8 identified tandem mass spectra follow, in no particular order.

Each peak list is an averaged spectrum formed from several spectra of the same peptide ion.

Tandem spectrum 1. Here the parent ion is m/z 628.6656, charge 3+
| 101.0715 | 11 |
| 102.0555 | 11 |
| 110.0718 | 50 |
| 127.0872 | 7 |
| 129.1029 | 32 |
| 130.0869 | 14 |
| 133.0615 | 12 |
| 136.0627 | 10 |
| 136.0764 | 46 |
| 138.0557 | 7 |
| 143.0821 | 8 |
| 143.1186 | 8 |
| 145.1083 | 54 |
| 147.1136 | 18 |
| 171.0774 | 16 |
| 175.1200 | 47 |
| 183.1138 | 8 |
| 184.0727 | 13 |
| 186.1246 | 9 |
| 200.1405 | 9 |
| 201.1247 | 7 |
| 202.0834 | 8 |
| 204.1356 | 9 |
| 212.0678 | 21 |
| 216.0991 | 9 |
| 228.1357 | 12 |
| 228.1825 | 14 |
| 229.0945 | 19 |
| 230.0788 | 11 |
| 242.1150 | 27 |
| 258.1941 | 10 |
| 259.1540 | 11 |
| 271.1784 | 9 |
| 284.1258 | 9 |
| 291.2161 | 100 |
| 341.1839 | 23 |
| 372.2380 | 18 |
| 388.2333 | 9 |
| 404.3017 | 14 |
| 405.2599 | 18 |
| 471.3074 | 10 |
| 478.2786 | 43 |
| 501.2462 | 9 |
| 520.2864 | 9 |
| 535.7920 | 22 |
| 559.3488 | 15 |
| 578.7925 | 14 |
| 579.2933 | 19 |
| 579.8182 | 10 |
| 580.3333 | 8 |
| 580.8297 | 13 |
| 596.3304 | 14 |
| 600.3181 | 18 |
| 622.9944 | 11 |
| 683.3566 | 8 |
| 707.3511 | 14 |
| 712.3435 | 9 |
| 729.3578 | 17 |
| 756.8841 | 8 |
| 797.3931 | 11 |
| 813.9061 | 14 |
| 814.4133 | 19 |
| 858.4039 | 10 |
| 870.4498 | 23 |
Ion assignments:
y1 +K[iTRAQ4plex] 291.2161
y3 +ND 520.2864
y4 +Y 683.3566
y5^2 +K[iTRAQ4plex] 478.2786
y6^2 +D 535.7920
y9^2 +NND 707.3511
y10^2 +V 756.8841
y11^2 +N 813.9061
b1 +[iTRAQ4plex]-I 258.1941
b2 +N 372.2380
b3 +V 471.3074
b6 +NND 814.4133
b11^2 797.3931
y2-H2O 388.2333
precursor-NH3^3 622.9944
Imm-Y 136.0764
cleaved tag 145.1083
Peptide candidates:
1. [iTRAQ4plex]-INVNNDDK[iTRAQ4plex]YNDK[iTRAQ4plex]: 99%
Mods: an iTRAQ 4-plex tag on the N-terminus, an iTRAQ 4-plex tag on K8 and an iTRAQ 4-plex tag on K12
Monoisotopic mass: 1882.9750 Da
Bonds covered: 8 of 11

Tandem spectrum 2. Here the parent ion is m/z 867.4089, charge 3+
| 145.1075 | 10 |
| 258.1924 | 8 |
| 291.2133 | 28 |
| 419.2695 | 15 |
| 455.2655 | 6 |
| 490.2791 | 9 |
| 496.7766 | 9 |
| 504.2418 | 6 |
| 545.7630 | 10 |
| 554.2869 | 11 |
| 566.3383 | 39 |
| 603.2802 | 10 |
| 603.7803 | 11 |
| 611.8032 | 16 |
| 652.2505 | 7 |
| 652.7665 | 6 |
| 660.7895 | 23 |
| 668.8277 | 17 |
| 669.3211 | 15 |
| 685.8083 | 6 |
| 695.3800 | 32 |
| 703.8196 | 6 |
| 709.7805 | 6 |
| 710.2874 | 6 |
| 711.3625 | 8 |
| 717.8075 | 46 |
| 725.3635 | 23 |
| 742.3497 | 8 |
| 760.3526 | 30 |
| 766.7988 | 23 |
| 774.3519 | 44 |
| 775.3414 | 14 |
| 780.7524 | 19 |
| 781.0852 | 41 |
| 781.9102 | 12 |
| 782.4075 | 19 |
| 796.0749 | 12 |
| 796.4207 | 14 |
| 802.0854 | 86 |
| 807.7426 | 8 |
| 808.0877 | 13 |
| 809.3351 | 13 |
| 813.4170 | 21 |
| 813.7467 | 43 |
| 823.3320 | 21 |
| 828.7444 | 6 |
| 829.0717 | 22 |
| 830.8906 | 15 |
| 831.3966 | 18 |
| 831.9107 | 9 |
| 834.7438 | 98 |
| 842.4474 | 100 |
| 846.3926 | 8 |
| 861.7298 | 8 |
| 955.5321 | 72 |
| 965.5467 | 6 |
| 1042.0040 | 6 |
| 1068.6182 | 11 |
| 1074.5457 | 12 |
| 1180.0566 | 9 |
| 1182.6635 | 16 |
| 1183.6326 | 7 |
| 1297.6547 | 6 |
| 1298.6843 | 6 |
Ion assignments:
y1 +K[iTRAQ4plex] 291.2133
y2 +Q 419.2695
y3 +F 566.3383
y4 +E 695.3800
y5 +F 842.4474
y6 +I 955.5321
y7 +I 1068.6182
y8 +N 1182.6635
b1 +[iTRAQ4plex]-I 258.1924
b5^2 504.2418
b7^2 +T[Phospho]D 652.2505
b8^2 +D 709.7805
b9^2 +N 766.7988
b10^2 +I 823.3320
b3-H3PO4 490.2791
b5-H3PO4^2 455.2655
b6-H3PO4^2 545.7630
b7-H3PO4^2 603.2802
b8-H3PO4^2 660.7895
b9-H3PO4^2 717.8075
b10-H3PO4^2 774.3519
b11-H3PO4^2 830.8906
precursor-H3PO4^3 834.7438
precursor-NH3^3 861.7298
cleaved tag 145.1075
b7-H3PO4^2+i 603.7803
b8^2+i 710.2874
b11-H3PO4^2+i 831.3966
b11-H3PO4^2+2i 831.9107
Peptide candidates:
1. [iTRAQ4plex]-IYS[Phospho]M[Oxidation]K[iTRAQ4plex]T[Phospho]DDNIIFEFQK[iTRAQ4plex]: 90%
Mods: an iTRAQ 4-plex tag on the N-terminus, phosphorylation on S3, oxidation on M4, an iTRAQ 4-plex tag on K5, phosphorylation on T6 and an iTRAQ 4-plex tag on K16
Monoisotopic mass: 2599.2048 Da
Bonds covered: 11 of 15

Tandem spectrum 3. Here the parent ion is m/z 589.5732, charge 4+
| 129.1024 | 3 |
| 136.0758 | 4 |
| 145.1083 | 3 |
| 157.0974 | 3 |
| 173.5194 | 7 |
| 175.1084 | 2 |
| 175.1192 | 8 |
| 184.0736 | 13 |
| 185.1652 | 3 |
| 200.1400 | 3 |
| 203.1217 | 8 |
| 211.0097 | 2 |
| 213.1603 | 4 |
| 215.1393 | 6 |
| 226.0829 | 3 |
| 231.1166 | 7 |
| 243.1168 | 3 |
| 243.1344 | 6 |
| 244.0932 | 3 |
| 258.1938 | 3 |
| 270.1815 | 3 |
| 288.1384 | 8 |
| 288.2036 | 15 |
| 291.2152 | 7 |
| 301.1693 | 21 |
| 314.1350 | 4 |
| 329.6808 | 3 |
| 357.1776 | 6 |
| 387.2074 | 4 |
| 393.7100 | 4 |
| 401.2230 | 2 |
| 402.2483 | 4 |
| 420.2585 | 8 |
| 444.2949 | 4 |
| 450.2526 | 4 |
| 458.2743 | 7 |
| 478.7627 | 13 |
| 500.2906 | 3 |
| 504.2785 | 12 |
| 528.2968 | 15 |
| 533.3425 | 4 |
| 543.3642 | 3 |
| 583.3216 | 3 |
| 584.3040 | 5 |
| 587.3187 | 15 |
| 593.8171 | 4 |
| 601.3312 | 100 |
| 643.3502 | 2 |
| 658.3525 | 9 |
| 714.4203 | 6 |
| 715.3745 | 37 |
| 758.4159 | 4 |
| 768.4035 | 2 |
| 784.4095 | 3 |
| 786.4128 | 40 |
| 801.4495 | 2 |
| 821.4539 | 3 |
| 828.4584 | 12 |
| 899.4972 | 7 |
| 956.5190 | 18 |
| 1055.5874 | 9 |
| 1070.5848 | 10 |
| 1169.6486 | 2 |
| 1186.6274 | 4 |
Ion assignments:
y1 +R 175.1192
y2 +L 288.2036
y4 +SE 504.2785
y5 +P 601.3312
y5^2 301.1693
y6 +I 714.4203
y7 +N 828.4584
y9 +LE 1070.5848
y10 +V 1169.6486
b1 +[iTRAQ4plex]-I 258.1938
b3 +AE 458.2743
b4 +E 587.3187
b5 +A 658.3525
b6 +G 715.3745
b7 +A 786.4128
b8 +I 899.4972
b9 +G 956.5190
b10 +V 1055.5874
b11 +M 1186.6274
y5-H2O 583.3216
y5-NH3 584.3040
b7-H2O 768.4035
a7 758.4159
GV-CO internal 129.1024
GV internal 157.0974
VL-CO internal 185.1652
VM-CO internal 203.1217
VL internal 213.1603
LE-CO internal 215.1393
EN-H2O internal 226.0829
VM internal 231.1166
LE internal 243.1344
EN internal 244.0932
IGV internal 270.1815
GVM internal 288.1384
PSE internal 314.1350
LEN internal 357.1776
GVMV internal 387.2074
IGVM internal 401.2230
cleaved tag 145.1083
Peptide candidates:
1. [iTRAQ4plex]-IAEEAGAIGVMVLENIPSELR: 99%
Mods: an iTRAQ 4-plex tag on the N-terminus
Monoisotopic mass: 2354.2637 Da
Bonds covered: 17 of 20

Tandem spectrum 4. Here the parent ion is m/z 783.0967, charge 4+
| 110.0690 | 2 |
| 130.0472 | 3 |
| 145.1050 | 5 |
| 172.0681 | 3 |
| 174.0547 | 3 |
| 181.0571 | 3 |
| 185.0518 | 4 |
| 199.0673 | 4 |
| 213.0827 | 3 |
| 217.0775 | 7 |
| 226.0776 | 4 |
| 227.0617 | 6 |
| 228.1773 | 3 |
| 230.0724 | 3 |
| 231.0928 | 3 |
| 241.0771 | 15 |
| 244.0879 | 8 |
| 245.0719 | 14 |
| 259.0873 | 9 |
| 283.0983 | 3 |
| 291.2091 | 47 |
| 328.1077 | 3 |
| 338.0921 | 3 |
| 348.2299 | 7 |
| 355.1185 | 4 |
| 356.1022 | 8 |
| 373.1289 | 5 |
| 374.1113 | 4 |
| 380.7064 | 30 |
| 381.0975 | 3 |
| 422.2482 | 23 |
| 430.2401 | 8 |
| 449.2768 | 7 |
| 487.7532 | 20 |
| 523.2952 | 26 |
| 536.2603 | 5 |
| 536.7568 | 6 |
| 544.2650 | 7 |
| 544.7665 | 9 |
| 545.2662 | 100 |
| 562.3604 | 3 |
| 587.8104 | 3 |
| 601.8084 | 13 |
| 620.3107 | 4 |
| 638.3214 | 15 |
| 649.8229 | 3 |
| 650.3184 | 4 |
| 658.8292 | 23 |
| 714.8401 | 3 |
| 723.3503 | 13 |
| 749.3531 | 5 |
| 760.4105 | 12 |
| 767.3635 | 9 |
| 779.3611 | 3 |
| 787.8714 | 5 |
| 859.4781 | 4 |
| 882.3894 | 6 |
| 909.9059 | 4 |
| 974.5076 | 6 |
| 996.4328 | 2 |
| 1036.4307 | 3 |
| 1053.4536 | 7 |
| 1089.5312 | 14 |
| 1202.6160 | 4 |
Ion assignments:
y1 +K[iTRAQ4plex] 291.2091
y2 +M 422.2482
y3 +T 523.2952
y4 +D 638.3214
y5 +E 767.3635
y6 +D 882.3894
y7 +N 996.4328
y8 +G 1053.4536
b4 760.4105
b4^2 380.7064
b5 +V 859.4781
b5^2 430.2401
b6 +D 974.5076
b6^2 487.7532
b7 +D 1089.5312
b7^2 545.2662
b8 +I 1202.6160
b8^2 601.8084
b9^2 +N 658.8292
b10^2 +E 723.3503
b11^2 +E 787.8714
b13^2 +ED 909.9059
y4-H2O 620.3107
y5-H2O 749.3531
y8-NH3 1036.4307
b7-H2O^2 536.2603
b7-NH3^2 536.7568
b9-H2O^2 649.8229
b9-NH3^2 650.3184
b10-NH3^2 714.8401
b11-NH3^2 779.3611
GN internal 172.0681
DT-H2O internal 199.0673
DT internal 217.0775
NE-H2O internal 226.0776
ED-H2O internal 227.0617
ND internal 230.0724
EE-CO internal 231.0928
EE-H2O internal 241.0771
NE internal 244.0879
ED internal 245.0719
EE internal 259.0873
NEE-H2O internal 355.1185
EED-H2O internal 356.1022
NEE internal 373.1289
EED internal 374.1113
cleaved tag 145.1050
Peptide candidates:
1. [iTRAQ4plex]-K[iTRAQ4plex]NNDVDDINEEEDEEGNDEDTMK[iTRAQ4plex]: 99%
Mods: an iTRAQ 4-plex tag on the N-terminus, an iTRAQ 4-plex tag on K1 and an iTRAQ 4-plex tag on K23
Monoisotopic mass: 3128.3577 Da
Bonds covered: 17 of 22

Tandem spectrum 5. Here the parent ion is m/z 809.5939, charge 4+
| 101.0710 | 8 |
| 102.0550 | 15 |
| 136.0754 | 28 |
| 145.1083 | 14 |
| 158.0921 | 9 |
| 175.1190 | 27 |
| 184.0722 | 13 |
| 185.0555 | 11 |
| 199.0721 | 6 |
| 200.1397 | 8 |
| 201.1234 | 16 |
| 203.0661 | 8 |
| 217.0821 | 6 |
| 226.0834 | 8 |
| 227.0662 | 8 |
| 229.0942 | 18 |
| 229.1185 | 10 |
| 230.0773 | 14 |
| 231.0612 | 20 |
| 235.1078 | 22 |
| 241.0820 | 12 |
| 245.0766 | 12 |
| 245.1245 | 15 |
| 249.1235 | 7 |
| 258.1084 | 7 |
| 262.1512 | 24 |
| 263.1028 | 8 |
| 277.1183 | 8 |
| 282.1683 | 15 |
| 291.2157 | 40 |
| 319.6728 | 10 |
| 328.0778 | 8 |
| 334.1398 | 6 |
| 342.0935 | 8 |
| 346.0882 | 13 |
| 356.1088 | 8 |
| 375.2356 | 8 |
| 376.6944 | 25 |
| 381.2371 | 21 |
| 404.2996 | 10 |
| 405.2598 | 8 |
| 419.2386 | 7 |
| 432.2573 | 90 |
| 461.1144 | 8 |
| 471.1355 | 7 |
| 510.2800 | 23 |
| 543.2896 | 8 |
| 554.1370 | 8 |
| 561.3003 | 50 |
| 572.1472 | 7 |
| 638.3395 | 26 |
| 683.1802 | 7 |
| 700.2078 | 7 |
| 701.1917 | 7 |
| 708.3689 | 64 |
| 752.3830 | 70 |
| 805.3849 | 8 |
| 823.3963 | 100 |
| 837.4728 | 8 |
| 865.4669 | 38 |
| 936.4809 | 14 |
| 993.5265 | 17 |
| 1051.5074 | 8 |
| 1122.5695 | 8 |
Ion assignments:
y1 +R 175.1190
y2 +S 262.1512
y3 +L 375.2356
y4 +G 432.2573
y5 +E 561.3003
y6 +F 708.3689
y7 +D 823.3963
y8 +I 936.4809
y9 +D 1051.5074
b1 +[iTRAQ4plex]-H 282.1683
b2 +V 381.2371
b3 +E 510.2800
b4 +Q 638.3395
b4^2 319.6728
b5 +N 752.3830
b5^2 376.6944
b6 +I 865.4669
b7 +Q 993.5265
b8 +E 1122.5695
y1-NH3 158.0921
y2-NH3 245.1245
y5-H2O 543.2896
y7-H2O 805.3849
a6 837.4728
LS internal 201.1234
DD-CO internal 203.0661
ED-CO internal 217.0821
ED-H2O internal 227.0662
VE internal 229.1185
DN internal 230.0773
DD internal 231.0612
DF-CO internal 235.1078
ED internal 245.0766
FE-CO internal 249.1235
EQ internal 258.1084
DF internal 263.1028
FE internal 277.1183
FEG internal 334.1398
DDD internal 346.0882
DDDD internal 461.1144
Imm-Q 101.0710
Imm-E 102.0550
cleaved tag 145.1083
Peptide candidates:
1. [iTRAQ4plex]-HVEQNIQEDDNDEEDDDDIDFEGLSR: 99%
Mods: an iTRAQ 4-plex tag on the N-terminus
Monoisotopic mass: 3234.3467 Da
Bonds covered: 17 of 25

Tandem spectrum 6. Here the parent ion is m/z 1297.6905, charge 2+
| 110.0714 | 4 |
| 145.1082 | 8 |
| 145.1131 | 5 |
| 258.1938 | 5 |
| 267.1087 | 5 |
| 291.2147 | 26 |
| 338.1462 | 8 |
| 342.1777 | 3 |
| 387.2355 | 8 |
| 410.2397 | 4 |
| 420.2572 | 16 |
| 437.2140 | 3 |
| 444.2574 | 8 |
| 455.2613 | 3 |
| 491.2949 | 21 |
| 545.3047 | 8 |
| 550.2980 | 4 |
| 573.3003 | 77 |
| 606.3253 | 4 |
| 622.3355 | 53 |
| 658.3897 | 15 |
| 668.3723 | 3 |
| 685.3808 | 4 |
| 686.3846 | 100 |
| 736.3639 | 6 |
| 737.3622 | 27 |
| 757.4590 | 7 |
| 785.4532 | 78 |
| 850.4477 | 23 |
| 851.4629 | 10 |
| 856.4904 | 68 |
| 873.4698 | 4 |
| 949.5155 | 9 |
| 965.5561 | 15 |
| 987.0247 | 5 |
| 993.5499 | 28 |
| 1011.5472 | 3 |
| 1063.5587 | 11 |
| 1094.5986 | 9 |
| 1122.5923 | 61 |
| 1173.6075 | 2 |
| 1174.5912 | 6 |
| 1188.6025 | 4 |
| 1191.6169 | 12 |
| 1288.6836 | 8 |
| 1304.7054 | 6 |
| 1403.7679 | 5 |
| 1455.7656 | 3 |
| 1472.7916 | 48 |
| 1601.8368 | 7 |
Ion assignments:
y1 +K[iTRAQ4plex] 291.2147
y2 +E 420.2572
y3 +A 491.2949
y4 +M 622.3355
y5 +D 737.3622
y6 +L 850.4477
y7 +V 949.5155
y8 +N 1063.5587
y9 +Q 1191.6169
y10 +I 1304.7054
y12 +PA 1472.7916
y13 +E 1601.8368
y17^2 1011.5472
b1 +[iTRAQ4plex]-L 258.1938
b2 +E 387.2355
b3 +G 444.2574
b4 +E 573.3003
b5 +L 686.3846
b6 +V 785.4532
b7 +A 856.4904
b8 +H 993.5499
b9 +E 1122.5923
b12 +PAI 1403.7679
b17^2 987.0247
y9-H2O 1173.6075
y9-NH3 1174.5912
y12-NH3 1455.7656
b5-H2O 668.3723
a4 545.3047
a5 658.3897
a6 757.4590
a8 965.5561
a9 1094.5986
precursor-H2O^2 1288.6836
HE internal 267.1087
AHE internal 338.1462
QNV internal 342.1777
PAIQ internal 410.2397
VAHE internal 437.2140
IQNV internal 455.2613
Imm-H 110.0714
cleaved tag 145.1082
y6+i 851.4629
Peptide candidates:
1. [iTRAQ4plex]-LEGELVAHEPAIQNVLDMAEK[iTRAQ4plex]: 99%
Mods: an iTRAQ 4-plex tag on the N-terminus and an iTRAQ 4-plex tag on K21
Monoisotopic mass: 2593.3665 Da
Bonds covered: 19 of 20

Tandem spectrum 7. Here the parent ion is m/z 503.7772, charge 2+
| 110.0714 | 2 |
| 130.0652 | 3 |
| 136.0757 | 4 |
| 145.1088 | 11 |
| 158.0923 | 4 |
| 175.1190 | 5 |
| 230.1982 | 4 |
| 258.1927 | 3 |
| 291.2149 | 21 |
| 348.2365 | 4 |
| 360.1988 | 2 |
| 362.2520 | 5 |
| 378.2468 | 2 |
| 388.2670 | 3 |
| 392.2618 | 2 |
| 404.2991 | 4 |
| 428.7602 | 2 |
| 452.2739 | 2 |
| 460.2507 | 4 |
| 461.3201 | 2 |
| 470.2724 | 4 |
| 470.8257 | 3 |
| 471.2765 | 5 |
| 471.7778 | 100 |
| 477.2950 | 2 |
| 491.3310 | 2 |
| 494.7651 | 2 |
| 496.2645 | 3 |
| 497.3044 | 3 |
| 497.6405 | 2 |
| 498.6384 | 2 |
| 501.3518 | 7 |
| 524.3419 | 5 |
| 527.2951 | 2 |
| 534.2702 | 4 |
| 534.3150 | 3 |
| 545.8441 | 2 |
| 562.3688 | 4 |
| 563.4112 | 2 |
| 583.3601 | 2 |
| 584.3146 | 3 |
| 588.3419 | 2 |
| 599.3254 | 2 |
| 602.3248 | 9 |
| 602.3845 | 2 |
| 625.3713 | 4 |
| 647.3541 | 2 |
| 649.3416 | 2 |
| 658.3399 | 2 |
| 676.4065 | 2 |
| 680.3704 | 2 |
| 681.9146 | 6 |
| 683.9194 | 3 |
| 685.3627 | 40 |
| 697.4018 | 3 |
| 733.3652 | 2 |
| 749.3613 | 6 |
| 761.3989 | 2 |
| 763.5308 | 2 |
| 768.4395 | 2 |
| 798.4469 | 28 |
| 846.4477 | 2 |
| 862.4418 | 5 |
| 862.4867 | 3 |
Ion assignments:
y1 +R 175.1190
y3 +NA 360.1988
y5 +EI 602.3248
y6 +M[Oxidation] 749.3613
b1 +[iTRAQ4plex]-I 258.1927
b3 +M[Oxidation]E 534.2702
b4 +I 647.3541
b5 +N 761.3989
y1-NH3 158.0923
y5-H2O 584.3146
y6-CH4SO 685.3627
b3-CH4SO 470.2724
b4-CH4SO 583.3601
b5-CH4SO 697.4018
b6-CH4SO 768.4395
a1 230.1982
precursor-CH4SO^2 471.7778
cleaved tag 145.1088
Peptide candidates:
1. [iTRAQ4plex]-IM[Oxidation]EINAR: 90%
Mods: an iTRAQ 4-plex tag on the N-terminus and oxidation on M2
Monoisotopic mass: 1005.5399 Da
Bonds covered: 6 of 6

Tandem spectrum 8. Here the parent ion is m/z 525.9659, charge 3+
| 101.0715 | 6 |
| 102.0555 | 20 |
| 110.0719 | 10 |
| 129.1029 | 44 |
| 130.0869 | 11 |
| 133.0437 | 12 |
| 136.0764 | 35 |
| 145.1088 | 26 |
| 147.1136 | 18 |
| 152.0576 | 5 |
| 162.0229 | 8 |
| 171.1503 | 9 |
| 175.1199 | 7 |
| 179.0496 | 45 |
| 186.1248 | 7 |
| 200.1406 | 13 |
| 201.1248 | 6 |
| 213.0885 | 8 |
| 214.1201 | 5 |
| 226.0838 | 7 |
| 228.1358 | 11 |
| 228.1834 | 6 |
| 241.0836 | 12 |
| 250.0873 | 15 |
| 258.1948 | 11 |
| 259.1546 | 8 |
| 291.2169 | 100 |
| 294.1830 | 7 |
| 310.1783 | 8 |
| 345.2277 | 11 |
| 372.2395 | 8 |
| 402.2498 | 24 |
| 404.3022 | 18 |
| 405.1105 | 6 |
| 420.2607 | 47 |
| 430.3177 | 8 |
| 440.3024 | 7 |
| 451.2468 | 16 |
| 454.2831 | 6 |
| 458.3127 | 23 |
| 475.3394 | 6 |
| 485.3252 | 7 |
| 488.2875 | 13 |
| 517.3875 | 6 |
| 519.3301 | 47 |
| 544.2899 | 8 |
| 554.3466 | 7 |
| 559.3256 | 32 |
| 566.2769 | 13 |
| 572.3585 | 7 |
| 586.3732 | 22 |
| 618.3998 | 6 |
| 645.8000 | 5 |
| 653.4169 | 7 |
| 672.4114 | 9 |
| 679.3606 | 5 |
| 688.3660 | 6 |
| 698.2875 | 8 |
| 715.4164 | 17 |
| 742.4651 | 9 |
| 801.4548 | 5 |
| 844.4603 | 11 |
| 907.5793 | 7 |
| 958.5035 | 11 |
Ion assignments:
y1 +K[iTRAQ4plex] 291.2169
y2 +E 420.2607
y3 +V 519.3301
y4 +V 618.3998
b1 +[iTRAQ4plex]-L 258.1948
b2 +S 345.2277
b3 +I 458.3127
b4 +Q 586.3732
b5 +E 715.4164
b6 +E 844.4603
b7 +N 958.5035
y2-H2O 402.2498
b3-H2O 440.3024
a3 430.3177
Imm-Q 101.0715
Imm-E 102.0555
cleaved tag 145.1088
Peptide candidates:
1. [iTRAQ4plex]-LSIQEENVVEK[iTRAQ4plex]: 99%
Mods: an iTRAQ 4-plex tag on the N-terminus and an iTRAQ 4-plex tag on K11
Monoisotopic mass: 1574.8759 Da
Bonds covered: 10 of 10

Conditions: The sample was sourced from Plasmodium falciparum. Fragment ions were generated by HCD.